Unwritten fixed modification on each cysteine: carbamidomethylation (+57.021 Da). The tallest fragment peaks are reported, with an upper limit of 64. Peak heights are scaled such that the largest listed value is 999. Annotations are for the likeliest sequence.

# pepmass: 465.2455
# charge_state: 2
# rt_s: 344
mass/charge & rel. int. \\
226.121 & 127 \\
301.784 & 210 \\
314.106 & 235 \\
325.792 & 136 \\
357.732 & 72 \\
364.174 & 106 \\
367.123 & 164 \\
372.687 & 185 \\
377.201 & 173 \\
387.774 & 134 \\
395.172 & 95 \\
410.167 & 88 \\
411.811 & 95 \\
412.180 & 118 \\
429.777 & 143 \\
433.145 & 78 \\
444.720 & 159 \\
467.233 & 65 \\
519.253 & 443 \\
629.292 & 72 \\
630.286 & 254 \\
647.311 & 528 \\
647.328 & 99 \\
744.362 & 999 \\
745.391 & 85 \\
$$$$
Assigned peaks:
* 744.362 = y7
* 647.311 = y6
* 519.253 = y5
* 630.286 = y6-17
* 372.687 = y7^2
* 412.180 = internal PQAD
* 364.174 = y7-17^2
* 629.292 = y6-18
First choice: GKPQADSAR
Chance of being right: 90%
PTMs: none
Chemical formula: C37H64N14O14
Monoisotopic mass: 928.4726 Da
Precursor mass error: +4.1 ppm
Matched intensity: 56%
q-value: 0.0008
Organism: Caulobacter vibrioides
Precursor neutral mass: 928.476 Da
Stretches of unproven order: G1-K2, A5-R9

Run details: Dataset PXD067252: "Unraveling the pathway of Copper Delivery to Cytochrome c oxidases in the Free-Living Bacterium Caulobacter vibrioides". The sample is from Caulobacter vibrioides NA1000. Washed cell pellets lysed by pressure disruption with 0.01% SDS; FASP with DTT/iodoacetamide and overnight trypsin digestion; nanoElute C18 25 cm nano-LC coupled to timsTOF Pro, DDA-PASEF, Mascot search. Experimental condition: strain: NA1000; material: whole cells. Digestion: trypsin. Recorded on timsTOF Pro.